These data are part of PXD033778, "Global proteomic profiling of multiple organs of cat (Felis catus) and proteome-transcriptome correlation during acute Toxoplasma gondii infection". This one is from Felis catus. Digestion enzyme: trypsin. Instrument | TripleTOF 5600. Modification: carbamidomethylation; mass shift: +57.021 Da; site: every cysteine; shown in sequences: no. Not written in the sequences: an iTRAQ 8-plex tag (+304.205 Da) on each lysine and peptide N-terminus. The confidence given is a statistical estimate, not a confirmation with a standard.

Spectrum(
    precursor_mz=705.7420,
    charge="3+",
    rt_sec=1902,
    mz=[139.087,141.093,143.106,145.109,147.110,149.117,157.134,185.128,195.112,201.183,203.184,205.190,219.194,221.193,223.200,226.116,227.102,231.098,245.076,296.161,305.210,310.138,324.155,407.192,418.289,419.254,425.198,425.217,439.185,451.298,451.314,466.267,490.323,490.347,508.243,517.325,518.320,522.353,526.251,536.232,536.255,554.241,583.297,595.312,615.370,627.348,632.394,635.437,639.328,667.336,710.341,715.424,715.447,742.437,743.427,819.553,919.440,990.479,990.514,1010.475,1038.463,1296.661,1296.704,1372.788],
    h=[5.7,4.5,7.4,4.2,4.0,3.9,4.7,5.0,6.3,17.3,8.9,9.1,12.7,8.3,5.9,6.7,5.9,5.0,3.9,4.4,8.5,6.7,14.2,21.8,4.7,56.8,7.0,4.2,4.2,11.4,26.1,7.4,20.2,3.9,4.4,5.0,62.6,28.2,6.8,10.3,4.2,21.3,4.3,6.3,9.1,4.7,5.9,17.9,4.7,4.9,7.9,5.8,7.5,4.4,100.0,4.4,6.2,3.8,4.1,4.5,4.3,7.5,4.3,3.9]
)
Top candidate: NVPQPPETEIALAK (prob. 99%)
Molecular formula: C81[13C]14H159N23[15N]2O28
Share of listed intensity explained: 60%
Protein: Microtubule-associated protein (MAP4, A0ABI8AQJ9)
Location: 524-537
Organism: Felis catus
Neutral mass: 2114.204 Da
Assignments: 743.427 is b(4), 518.320 is b(2), 419.254 is b(1), 522.353 is y(2), 451.314 is y(1), 554.241 is internal PPETE, 490.323 is a(2), 635.437 is y(3), 324.155 is internal PPE, 615.370 is b(3), 305.210 is tag ion, 1296.661 is b(9), 425.198 is internal PPET, 226.116 is internal PQ, 195.112 is internal PP, 227.102 is internal PE, 185.128 is internal IA, 157.134 is internal IA-CO, 819.553 is y(5), 1372.788 is y(10)